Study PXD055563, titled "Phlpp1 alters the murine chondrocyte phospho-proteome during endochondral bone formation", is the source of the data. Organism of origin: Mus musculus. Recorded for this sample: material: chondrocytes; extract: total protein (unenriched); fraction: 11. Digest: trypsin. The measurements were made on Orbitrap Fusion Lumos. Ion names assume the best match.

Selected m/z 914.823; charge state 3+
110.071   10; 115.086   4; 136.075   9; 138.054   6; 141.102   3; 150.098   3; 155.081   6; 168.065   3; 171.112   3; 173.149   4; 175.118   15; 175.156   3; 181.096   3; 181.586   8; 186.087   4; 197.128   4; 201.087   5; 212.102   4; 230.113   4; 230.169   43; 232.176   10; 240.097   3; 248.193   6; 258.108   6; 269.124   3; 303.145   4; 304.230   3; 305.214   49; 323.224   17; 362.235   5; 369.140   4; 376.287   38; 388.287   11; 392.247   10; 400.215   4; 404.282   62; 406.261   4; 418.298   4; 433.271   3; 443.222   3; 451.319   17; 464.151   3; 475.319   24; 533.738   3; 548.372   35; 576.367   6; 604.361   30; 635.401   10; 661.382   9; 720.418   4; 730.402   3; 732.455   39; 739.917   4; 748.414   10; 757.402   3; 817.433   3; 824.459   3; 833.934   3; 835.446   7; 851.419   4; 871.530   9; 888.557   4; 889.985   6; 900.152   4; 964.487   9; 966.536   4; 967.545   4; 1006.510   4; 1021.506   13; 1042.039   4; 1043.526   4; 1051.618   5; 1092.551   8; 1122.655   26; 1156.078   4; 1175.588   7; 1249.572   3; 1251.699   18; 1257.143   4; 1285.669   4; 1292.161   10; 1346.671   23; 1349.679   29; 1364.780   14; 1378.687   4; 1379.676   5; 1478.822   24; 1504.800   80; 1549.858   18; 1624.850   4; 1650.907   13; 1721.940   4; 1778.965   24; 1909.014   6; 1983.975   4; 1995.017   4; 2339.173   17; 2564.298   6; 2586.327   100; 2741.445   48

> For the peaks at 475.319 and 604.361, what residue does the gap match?
The spacing comes out at 129.042. That corresponds to glutamate (E), residue mass 129.043.

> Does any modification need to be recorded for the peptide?
Modified: yes (a TMTpro tag on the N-terminus and a TMTpro tag on K21).

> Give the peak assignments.
451.319 -> y1+ +K[TMTpro], 548.372 -> y2+ +P, 635.401 -> y3+ +S, 732.455 -> y4+ +P, 888.557 -> y5+ +R, 1051.618 -> y6+ +Y, 1122.655 -> y7+ +A, 1251.699 -> y8+ +E, 1364.780 -> y9+ +I, 1478.822 -> y10+ +N, 739.917 -> y10++, 1549.858 -> y11+ +A, 1650.907 -> y12+ +T, 1721.940 -> y13+ +A, 1778.965 -> y14+ +G, 889.985 -> y14++, 2339.173 -> y20+, 404.282 -> b1+ +[TMTpro]-V, 475.319 -> b2+ +A, 604.361 -> b3+ +E, 661.382 -> b4+ +G, 748.414 -> b5+ +S, 835.446 -> b6+ +S, 964.487 -> b7+ +E, 1021.506 -> b8+ +G, 1092.551 -> b9+ +A, 871.530 -> y5-NH3+, 730.402 -> b5-H2O+, 817.433 -> b6-H2O+, 1175.588 -> b10-H2O+, 376.287 -> a1+, 576.367 -> a3+, 720.418 -> a5+, 186.087 -> internal-AN, 201.087 -> internal-AE, 212.102 -> internal-GAT-H2O, 230.113 -> internal-GAT, 240.097 -> internal-AEG-H2O, 258.108 -> internal-AEG, 400.215 -> internal-TANI, 136.075 -> immonium Y, 305.214 -> cleaved tag

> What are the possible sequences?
{"[TMTpro]-VAEGSSEGATANIEAYRPSPK[TMTpro]": "99%"}

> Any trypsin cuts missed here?
Missed sites: 0.